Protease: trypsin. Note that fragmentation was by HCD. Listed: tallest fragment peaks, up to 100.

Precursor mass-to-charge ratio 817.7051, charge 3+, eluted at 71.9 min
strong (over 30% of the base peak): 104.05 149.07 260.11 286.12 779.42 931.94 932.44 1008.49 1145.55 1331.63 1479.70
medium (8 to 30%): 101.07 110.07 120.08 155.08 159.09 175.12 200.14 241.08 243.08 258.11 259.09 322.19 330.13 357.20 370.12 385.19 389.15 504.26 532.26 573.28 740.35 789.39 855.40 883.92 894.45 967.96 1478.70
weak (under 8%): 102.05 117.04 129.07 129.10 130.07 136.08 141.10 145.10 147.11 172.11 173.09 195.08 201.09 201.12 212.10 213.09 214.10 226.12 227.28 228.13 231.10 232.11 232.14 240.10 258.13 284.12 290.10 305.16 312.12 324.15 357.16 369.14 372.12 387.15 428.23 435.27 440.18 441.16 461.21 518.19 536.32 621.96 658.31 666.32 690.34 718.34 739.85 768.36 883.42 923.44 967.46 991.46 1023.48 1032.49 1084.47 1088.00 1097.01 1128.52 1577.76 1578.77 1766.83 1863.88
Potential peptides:
  MQEEAPGMVFWHNDGWTIFR (0.99)
PTMs: none
Formula: C112H155N29O30S2
Theoretical neutral mass: 2450.0936 Da
Error: -0.1 ppm
Explained intensity: 79%
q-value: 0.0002
Observed mass: 2450.093 Da
Cleavage: one end was not made by the enzyme
Peak annotations: 104.05 imm M | 932.44 y15++ M+1 | 260.11 b2 | 1145.55 y9 | 1008.49 y8 | 931.94 y15++ | 779.42 y6 | 1479.70 y11 M+1 | 1331.63 y10 | 286.12 int(PGM) | 1478.70 y11 | 243.08 b2-NH3 | 159.09 imm W | 385.19 int(PGMV) | 110.07 imm H | 155.08 int(PG) | 175.12 y1 | 389.15 b3 | 573.28 y9++ | 241.08 int(EE-H2O) | 120.08 imm F | 967.96 y16++ M+1 | 532.26 int(PGMVF) | 258.11 int(QE) | 894.45 y7 | 883.92 y14++ M+1 | 259.09 int(EE) | 740.35 y11++ M+1 | 322.19 y2 | 101.07 imm Q | 789.39 y12++ | 330.13 int(EEA) | 1578.77 y12 M+1 | 102.05 imm E | 387.15 int(QEE) | 923.44 y15-NH3++ | 967.46 y16++ | 536.32 y4 | 666.32 y10++ | 739.85 y11++ | 1577.76 y12 | 718.34 int(PGMVFW) | 518.19 b4 | 312.12 int(EEA-H2O) | 1088.00 y18-NH3++ | 372.12 b3-NH3 | 883.42 y14++ | 435.27 y3 | 201.09 int(EA) | 173.09 int(EA-CO) | 324.15 int(WH) | 231.10 int(EE-CO) | 1128.52 y9-NH3 | 232.11 a2 | 240.10 int(QE-H2O) | 357.16 int(APGM) | 369.14 int(QEE-H2O) | 991.46 y8-NH3 | 226.12 int(APG) | 305.16 y2-NH3